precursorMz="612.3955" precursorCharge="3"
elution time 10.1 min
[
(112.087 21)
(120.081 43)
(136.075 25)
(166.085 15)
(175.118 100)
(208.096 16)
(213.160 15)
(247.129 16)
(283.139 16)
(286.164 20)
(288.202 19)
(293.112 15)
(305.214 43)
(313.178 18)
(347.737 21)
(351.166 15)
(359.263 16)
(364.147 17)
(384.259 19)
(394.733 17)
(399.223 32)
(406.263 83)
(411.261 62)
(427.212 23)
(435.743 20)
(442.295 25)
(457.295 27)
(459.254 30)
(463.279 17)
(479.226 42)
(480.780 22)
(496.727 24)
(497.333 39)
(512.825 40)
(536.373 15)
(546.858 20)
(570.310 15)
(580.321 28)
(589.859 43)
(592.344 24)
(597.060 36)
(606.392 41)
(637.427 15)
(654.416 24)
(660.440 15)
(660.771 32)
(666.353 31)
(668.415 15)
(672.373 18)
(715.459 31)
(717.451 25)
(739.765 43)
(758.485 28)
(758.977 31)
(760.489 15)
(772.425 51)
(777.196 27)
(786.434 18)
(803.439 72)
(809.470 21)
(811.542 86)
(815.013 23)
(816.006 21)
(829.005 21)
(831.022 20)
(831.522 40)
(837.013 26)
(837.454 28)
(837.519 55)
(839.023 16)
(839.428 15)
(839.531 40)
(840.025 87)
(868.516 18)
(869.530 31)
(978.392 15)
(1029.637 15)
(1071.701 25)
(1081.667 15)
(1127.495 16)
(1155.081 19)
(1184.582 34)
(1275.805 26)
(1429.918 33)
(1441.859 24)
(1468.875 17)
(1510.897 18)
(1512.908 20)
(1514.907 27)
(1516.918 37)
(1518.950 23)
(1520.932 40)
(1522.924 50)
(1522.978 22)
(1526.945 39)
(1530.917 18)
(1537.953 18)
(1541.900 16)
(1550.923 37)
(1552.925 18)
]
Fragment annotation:
112.087	R-NH3 immonium
175.118	y1
288.202	y2
305.214	tag ion
384.259	y3-NH3
406.263	b1
512.825	b3++
592.344	b2
606.392	prec-H2O+++
668.415	b6++
715.459	y9++
811.542	y7
831.022	b9++
1429.918	y9
Possible identities:
1. (+304.21)-TWK(+304.21)PTLVILR: confident, 99%
Modified residues: a TMTpro tag on the N-terminus and a TMTpro tag on K3 | Theoretical neutral mass: 1834.1690 Da | Backbone bonds with an ion: 6 of 9 | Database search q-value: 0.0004 | Stretches of unproven order: P4-L6, V7-I8

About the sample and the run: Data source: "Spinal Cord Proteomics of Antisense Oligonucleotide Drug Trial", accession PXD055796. The analysed material came from Homo sapiens. For digestion, trypsin was used. Peptides were fragmented with HCD and the spectra were recorded on Orbitrap Astral.